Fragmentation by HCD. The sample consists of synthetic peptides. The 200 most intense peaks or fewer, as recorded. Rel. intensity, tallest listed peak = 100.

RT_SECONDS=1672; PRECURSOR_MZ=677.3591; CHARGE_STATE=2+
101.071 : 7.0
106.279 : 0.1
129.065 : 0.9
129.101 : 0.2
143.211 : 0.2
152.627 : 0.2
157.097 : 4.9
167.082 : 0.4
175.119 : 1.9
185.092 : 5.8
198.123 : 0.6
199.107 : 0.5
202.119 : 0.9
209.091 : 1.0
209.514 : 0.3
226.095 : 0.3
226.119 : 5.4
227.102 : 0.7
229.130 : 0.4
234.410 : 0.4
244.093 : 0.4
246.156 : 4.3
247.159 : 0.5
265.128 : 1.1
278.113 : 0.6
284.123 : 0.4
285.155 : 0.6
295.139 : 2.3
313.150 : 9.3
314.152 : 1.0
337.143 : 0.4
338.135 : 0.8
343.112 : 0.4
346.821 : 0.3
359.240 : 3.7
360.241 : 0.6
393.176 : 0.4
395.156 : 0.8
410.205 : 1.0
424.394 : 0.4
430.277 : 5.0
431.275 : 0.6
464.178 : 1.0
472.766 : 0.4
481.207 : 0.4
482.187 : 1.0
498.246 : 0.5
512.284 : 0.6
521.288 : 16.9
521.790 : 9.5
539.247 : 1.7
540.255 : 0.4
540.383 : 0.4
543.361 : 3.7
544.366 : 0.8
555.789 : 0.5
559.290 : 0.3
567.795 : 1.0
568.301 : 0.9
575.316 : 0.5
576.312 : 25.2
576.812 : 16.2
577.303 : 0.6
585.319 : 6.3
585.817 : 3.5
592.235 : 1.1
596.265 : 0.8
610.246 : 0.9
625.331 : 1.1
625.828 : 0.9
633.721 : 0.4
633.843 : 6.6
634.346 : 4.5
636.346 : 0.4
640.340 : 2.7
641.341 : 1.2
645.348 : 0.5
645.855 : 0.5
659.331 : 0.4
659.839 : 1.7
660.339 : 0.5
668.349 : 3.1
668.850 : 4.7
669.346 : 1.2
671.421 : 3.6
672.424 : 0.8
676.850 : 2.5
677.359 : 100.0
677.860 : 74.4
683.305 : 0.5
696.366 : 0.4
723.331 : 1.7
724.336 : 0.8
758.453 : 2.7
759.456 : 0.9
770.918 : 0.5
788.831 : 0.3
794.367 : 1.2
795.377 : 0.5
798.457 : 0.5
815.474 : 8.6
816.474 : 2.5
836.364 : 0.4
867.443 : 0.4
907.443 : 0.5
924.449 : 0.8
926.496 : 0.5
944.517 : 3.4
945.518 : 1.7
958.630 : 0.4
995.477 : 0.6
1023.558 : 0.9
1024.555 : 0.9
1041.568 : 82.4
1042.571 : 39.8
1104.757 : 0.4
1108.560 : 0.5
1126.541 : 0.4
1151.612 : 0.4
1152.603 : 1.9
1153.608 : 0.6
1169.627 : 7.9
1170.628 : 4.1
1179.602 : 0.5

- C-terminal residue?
  R (arginine).

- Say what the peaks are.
  101.071 (immonium Q) | 157.097 (a2) | 167.082 (b2-H2O) | 175.119 (y1) | 185.092 (b2) | 198.123 (int. PQ-CO) | 199.107 (int. PE-CO) | 209.091 (int. PE-H2O) | 226.119 (int. PQ) | 227.102 (int. PE) | 229.130 (y2-NH3) | 246.156 (y2) | 247.159 (y2 isotope) | 284.123 (int. PEG) | 285.155 (a3) | 295.139 (b3-H2O) | 313.150 (b3) | 314.152 (b3 isotope) | 359.240 (y3) | 360.241 (y3 isotope) | 393.176 (b4-NH3) | 410.205 (b4) | 430.277 (y4) | 472.766 (y9++) | 512.284 (y10-H2O++) | 521.288 (y10++) | 521.790 (y10++ isotope) | 539.247 (b5) | 540.255 (b5 isotope) | 543.361 (y5) | 544.366 (y5 isotope) | 576.312 (y11-H2O++) | 576.812 (y11-H2O++ isotope) | 585.319 (y11++) | 585.817 (y11++ isotope) | 596.265 (b6) | 625.331 (y12-NH3++) | 625.828 (y12-NH3++ isotope) | 633.843 (y12++) | 634.346 (y12++ isotope) | 668.349 (precursor-H2O++) | 668.850 (precursor-NH3++) | 669.346 (precursor-NH3++ isotope) | 671.421 (y6) | 672.424 (y6 isotope) | 677.359 (precursor++) | 677.860 (precursor++ isotope) | 683.305 (b7) | 758.453 (y7) | 759.456 (y7 isotope) | 815.474 (y8) | 816.474 (y8 isotope) | 924.449 (b9) | 944.517 (y9) | 945.518 (y9 isotope) | 995.477 (b10) | 1023.558 (y10-H2O) | 1024.555 (y10-H2O isotope) | 1041.568 (y10) | 1042.571 (y10 isotope) | 1108.560 (b11) | 1151.612 (y11-H2O) | 1152.603 (y11-NH3) | 1153.608 (y11-NH3 isotope) | 1169.627 (y11) | 1170.628 (y11 isotope) | 1179.602 (b12)

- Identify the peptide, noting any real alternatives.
  1) SPQPEGSQLALAR	almost certain

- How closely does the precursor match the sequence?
  Error -0.9 ppm vs. calculated m/z 677.3597.

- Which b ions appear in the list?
  b2, b3, b4, b5, b6, b7, b9, b10, b11 and b12.

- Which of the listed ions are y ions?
  y1, y2, y3, y4, y5, y6, y7, y8, y9, y10, y11 and y12.

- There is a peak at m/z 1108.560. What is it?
  m/z 1108.560 corresponds to b11, i.e. the first 11 residues (SPQPEGSQLAL), charge 1+.